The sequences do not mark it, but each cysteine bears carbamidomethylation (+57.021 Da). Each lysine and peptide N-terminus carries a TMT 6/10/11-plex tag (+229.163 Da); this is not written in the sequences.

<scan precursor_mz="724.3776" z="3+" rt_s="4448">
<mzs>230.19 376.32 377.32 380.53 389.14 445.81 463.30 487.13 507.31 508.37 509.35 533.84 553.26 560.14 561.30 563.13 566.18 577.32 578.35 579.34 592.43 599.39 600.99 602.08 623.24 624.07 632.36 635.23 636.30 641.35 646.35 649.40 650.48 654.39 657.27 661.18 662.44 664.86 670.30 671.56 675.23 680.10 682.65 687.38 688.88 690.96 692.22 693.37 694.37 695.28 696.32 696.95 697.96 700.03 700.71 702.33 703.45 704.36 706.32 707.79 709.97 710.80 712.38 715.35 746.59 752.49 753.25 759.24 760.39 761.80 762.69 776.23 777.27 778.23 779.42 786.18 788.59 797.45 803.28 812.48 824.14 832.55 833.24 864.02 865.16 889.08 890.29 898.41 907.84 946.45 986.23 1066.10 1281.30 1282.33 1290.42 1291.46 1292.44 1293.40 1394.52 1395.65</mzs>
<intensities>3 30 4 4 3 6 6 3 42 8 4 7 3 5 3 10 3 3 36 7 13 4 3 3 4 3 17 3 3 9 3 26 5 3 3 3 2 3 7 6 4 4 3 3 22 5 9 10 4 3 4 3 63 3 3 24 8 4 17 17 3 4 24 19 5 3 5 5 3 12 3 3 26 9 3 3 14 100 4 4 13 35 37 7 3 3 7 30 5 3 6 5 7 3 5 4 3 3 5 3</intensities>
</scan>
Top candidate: QAYTGNN[Deamidated]SSQIQAAMK (prob. 0.70); else QAYTGN[Deamidated]NSSQIQAAMK (prob. 0.25)
Protein: Mitochondrial import receptor subunit TOM70 (TOMM70, O94826); Position in protein: 448-463; Precursor neutral mass: 2170.111 Da
Peak identities (first sequence):
* 376.32 = y1
* 507.31 = y2
* 578.35 = y3
* 649.40 = y4
* 777.27 = y5
* 553.26 = y8²⁺
* 654.39 = y10²⁺
* 592.43 = b3
* 693.37 = b4
* 641.35 = b10²⁺
* 697.96 = b11²⁺
* 761.80 = b12²⁺
* 797.45 = b13²⁺
* 833.24 = b14²⁺
* 898.41 = b15²⁺
* 702.33 = y11-H2O²⁺
* 688.88 = b11-H2O²⁺
* 788.59 = b13-H2O²⁺
* 824.14 = b14-H2O²⁺
* 632.36 = y4-NH3 or b10-H2O²⁺
* 377.32 = y1 13C
* 508.37 = y2 13C
* 579.34 = y3 13C
* 650.48 = y4 13C
* 694.37 = b4 13C
* 778.23 = y5 13C

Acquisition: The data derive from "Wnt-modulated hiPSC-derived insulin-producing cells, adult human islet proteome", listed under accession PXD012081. The origin of the sample is Homo sapiens. Recorded for this sample: run type: fraction series; material: hiPSC-derived pancreatic endocrine cells and adult pancreatic islets (mixed in TMT pool); extract: basic pH reversed-phase peptide fraction. The proteins underwent trypsin digestion. The instrument was Orbitrap Fusion, and the fragmentation method was CID. Expect fragment mass errors of up to 0.5 m/z.